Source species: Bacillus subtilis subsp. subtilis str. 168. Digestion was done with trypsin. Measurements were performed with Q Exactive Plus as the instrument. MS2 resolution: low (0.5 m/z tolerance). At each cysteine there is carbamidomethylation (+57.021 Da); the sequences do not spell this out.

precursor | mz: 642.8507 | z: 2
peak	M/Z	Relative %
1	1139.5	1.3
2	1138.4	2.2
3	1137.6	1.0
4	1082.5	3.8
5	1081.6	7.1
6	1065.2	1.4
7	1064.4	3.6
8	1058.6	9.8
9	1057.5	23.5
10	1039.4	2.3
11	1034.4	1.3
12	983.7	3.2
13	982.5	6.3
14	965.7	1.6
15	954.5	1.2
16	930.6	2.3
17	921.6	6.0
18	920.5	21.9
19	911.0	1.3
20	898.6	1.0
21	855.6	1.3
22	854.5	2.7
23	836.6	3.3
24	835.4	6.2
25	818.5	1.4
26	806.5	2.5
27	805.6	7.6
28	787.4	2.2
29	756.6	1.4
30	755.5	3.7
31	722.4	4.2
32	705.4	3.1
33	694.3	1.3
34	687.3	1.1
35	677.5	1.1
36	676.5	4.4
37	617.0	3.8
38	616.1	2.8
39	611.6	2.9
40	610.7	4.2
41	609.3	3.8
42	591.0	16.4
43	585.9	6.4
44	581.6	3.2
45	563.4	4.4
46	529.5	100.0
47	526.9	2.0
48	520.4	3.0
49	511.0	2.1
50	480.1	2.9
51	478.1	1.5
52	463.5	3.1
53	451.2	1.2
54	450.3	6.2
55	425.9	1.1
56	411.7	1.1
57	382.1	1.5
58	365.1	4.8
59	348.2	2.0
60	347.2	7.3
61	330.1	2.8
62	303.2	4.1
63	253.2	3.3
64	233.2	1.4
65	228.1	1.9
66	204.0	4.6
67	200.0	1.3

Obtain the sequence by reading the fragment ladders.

Precursor (2+) at m/z 642.8507: neutral mass 1283.687 Da.

y ladder (C-terminus first), start = water + proton (19.018):
y2 204.0: +185.0 = perhaps A + N, or G + K/Q (order unknown)
y3 303.2: +99.2 = V
y4 450.3: +147.1 = F
y5 563.4: +113.1 = L/I
y6 676.5: +113.1 = L/I
y7 805.6: +129.1 = E
y8 920.5: +114.9 = D
y9 1057.5: +137.0 = H
Subtract the last y ion from the whole peptide (MH+): 227.2 = perhaps A + R, or K/Q + V, or L/I + N (order unknown)

Reading from the N-terminal end, the b series starts at a proton (1.007):
b ion 365.1: +364.1 = an open gap
b ion 609.3: +244.2 = perhaps D + E, or F + P, or L/I + M, or M(+15.99) + P (order unknown)
b ion 722.4: +113.1 = L/I
b ion 835.4: +113.0 = L/I
b ion 982.5: +147.1 = F
b ion 1081.6: +99.1 = V
From the end of the b ladder to the whole peptide (MH+, less water): 185.1 = perhaps A + N, or G + K/Q (order unknown)

Together the steps give [227.2 Da]HDELLFV[185.0 Da], with each open stretch written as its mass. L is written for L/I.

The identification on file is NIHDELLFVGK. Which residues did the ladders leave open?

NI accounts for the 227.2 gap (calc. 227.127).
GK accounts for the 185.0 gap (calc. 185.116).
Its calculated mass is 1283.687 Da, and the precursor gives 1283.687.

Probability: 99%
Fragment ions: 204.0 (y(2)) | 303.2 (y(3)) | 347.2 (b(3)-H2O) | 365.1 (b(3)) | 450.3 (y(4)) | 451.2 (y(4) isotope) | 529.5 (y(9)^2) | 563.4 (y(5)) | 585.9 (y(10)^2) | 609.3 (b(5)) | 676.5 (y(6)) | 677.5 (y(6) isotope) | 705.4 (b(6)-NH3) | 722.4 (b(6)) | 787.4 (y(7)-H2O) | 805.6 (y(7)) | 806.5 (y(7) isotope) | 835.4 (b(7)) | 836.6 (b(7) isotope) | 920.5 (y(8)) | 921.6 (y(8) isotope) | 982.5 (b(8)) | 1057.5 (y(9)) | 1058.6 (y(9) isotope) | 1081.6 (b(9)) | 1082.5 (b(9) isotope)